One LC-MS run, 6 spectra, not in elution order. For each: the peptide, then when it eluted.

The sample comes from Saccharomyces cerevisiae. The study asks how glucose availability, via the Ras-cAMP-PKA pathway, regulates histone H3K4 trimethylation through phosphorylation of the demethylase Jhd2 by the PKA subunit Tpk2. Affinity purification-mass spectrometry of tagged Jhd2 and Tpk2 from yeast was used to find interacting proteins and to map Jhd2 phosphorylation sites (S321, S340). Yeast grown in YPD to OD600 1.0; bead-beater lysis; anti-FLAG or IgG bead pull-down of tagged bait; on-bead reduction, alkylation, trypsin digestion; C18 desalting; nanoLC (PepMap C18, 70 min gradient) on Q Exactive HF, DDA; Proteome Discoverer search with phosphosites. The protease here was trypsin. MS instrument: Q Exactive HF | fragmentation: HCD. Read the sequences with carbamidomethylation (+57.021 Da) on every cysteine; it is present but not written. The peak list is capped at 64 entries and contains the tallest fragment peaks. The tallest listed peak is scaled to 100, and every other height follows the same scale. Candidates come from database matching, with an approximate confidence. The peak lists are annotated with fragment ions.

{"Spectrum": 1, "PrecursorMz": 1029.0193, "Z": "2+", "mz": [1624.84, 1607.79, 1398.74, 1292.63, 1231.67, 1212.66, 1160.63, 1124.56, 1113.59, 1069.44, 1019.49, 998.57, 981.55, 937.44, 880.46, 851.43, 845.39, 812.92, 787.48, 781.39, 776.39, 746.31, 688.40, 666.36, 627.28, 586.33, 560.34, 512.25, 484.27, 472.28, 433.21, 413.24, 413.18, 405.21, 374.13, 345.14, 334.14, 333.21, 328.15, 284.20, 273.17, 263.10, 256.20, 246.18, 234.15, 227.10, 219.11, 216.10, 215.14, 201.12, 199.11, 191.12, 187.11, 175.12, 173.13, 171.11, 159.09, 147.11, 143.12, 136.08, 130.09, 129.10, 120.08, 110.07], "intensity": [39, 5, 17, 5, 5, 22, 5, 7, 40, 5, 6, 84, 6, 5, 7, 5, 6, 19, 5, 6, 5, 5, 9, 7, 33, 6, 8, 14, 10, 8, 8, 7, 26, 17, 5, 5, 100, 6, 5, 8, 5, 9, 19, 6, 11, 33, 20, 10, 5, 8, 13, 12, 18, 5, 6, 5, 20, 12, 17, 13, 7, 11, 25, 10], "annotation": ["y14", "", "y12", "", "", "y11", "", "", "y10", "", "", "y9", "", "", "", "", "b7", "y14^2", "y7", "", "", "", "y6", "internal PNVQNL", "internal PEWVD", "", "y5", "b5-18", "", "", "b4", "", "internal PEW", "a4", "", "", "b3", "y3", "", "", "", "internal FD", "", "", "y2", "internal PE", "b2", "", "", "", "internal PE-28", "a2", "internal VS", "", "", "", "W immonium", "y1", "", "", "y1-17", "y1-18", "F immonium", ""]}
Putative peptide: AFDVPEWVDPNVQNLVSK (prob. 0.99)
tR = 52.1 min

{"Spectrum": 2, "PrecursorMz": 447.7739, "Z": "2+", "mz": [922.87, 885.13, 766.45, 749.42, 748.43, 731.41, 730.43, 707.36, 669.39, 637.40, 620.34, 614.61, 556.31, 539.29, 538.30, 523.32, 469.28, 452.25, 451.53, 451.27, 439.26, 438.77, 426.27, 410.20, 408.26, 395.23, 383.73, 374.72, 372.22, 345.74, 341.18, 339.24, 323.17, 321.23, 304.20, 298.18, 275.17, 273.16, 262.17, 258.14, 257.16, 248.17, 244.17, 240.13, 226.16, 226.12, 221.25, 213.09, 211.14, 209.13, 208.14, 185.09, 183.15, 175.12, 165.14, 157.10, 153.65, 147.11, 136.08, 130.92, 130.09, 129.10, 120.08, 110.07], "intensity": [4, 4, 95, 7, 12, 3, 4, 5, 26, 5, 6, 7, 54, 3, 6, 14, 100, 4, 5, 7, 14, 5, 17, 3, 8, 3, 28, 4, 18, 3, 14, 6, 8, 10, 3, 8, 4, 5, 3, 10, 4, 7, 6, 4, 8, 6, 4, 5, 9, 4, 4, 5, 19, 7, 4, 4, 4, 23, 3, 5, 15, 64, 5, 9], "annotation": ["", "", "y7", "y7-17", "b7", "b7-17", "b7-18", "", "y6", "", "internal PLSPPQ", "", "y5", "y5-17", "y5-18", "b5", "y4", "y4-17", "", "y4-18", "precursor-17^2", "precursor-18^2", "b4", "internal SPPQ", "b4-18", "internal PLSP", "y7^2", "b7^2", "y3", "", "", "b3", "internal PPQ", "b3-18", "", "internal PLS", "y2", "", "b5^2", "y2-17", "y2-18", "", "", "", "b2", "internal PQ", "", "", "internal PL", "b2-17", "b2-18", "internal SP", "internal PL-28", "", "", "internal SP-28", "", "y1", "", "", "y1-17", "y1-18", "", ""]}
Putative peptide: KPLSPPQK (prob. 0.99)
tR = 6.1 min

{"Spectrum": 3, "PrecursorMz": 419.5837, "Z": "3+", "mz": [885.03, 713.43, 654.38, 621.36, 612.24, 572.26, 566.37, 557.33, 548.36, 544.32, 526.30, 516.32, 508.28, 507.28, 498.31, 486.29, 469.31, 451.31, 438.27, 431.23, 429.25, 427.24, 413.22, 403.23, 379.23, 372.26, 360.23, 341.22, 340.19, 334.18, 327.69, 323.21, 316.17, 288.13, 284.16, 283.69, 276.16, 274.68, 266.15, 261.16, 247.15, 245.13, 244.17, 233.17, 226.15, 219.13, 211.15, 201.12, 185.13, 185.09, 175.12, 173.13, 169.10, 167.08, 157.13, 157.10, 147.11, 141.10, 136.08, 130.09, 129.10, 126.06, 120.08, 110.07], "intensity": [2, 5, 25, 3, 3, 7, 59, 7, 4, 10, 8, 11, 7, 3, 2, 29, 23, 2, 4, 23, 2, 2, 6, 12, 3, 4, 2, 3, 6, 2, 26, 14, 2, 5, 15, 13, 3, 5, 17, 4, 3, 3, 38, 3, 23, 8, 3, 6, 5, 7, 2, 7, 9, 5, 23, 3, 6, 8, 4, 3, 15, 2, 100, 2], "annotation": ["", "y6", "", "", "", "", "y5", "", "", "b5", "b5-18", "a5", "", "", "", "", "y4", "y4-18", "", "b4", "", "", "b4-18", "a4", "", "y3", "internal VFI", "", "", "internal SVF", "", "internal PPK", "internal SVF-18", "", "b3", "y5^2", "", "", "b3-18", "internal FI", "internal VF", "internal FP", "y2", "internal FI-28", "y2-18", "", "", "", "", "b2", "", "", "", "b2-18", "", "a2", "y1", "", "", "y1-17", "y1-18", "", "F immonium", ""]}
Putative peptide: PSVFIFPPKPK (prob. 0.99)
tR = 25.6 min

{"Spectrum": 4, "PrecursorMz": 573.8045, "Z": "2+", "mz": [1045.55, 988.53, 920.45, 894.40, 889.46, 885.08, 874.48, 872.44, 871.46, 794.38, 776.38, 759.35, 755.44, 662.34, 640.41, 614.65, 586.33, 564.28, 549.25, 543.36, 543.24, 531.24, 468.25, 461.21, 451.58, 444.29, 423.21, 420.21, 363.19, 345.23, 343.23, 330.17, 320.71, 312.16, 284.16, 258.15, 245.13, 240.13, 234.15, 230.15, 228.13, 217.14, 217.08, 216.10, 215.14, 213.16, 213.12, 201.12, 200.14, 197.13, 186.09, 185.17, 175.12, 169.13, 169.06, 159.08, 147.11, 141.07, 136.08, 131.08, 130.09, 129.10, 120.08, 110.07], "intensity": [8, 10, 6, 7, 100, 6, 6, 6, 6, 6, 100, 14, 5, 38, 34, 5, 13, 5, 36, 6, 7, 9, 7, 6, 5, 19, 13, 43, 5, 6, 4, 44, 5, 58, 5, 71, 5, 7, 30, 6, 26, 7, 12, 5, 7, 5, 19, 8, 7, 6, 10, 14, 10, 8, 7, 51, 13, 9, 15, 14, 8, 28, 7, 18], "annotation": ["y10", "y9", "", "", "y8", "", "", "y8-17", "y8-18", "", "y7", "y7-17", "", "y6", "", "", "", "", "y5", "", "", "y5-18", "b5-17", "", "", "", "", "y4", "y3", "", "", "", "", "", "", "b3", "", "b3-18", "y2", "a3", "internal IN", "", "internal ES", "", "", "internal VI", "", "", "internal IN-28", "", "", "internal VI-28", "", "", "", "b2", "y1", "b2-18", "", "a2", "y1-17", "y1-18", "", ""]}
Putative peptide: TGVINLEGESK (prob. 0.99)
tR = 13.9 min

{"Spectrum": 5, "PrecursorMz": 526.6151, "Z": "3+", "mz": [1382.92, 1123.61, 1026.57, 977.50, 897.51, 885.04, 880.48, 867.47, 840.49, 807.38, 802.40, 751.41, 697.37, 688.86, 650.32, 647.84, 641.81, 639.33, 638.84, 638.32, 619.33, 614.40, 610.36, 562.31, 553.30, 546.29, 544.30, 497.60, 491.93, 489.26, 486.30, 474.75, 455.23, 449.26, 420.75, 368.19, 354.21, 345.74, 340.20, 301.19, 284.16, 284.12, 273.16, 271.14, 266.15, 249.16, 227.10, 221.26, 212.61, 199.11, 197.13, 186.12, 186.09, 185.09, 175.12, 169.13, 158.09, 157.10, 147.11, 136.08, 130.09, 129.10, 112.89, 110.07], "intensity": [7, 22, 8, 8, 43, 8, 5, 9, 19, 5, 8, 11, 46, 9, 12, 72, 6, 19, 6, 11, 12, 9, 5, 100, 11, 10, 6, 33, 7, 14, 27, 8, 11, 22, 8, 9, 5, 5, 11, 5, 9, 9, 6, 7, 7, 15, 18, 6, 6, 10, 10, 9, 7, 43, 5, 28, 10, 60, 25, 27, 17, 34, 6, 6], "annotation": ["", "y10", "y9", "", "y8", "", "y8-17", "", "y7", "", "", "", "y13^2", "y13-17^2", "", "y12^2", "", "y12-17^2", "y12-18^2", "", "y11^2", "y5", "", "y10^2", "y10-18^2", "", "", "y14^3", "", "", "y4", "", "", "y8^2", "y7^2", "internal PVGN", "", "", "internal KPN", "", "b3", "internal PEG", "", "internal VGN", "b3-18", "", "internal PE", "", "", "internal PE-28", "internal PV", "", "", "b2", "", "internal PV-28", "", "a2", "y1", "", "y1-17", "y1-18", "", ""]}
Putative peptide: SPVGNPEGPEKPNKK (prob. 0.99)
tR = 6.1 min

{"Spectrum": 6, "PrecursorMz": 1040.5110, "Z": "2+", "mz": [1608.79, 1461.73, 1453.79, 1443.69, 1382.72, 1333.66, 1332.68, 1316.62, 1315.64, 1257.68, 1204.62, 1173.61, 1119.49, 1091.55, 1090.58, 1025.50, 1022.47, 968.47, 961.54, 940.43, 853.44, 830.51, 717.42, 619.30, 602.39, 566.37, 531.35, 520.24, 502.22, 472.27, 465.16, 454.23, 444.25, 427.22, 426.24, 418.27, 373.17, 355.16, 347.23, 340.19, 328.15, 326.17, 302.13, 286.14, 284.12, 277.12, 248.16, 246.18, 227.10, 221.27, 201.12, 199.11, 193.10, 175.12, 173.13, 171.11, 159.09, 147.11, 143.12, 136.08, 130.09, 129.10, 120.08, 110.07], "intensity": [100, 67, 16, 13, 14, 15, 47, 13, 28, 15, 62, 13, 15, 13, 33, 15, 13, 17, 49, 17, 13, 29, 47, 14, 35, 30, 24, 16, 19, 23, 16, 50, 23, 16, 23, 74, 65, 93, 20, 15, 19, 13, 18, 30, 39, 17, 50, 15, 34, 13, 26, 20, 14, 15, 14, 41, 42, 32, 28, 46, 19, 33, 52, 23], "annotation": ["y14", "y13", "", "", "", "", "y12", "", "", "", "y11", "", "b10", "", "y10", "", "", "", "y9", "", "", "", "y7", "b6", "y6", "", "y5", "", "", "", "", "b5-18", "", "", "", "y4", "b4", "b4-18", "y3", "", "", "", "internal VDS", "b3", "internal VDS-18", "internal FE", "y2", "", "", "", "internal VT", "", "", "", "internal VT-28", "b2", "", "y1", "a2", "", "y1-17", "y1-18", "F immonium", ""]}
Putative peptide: AVDSVFEQNEMIDAIAVTK (prob. 0.90)
tR = 47.0 min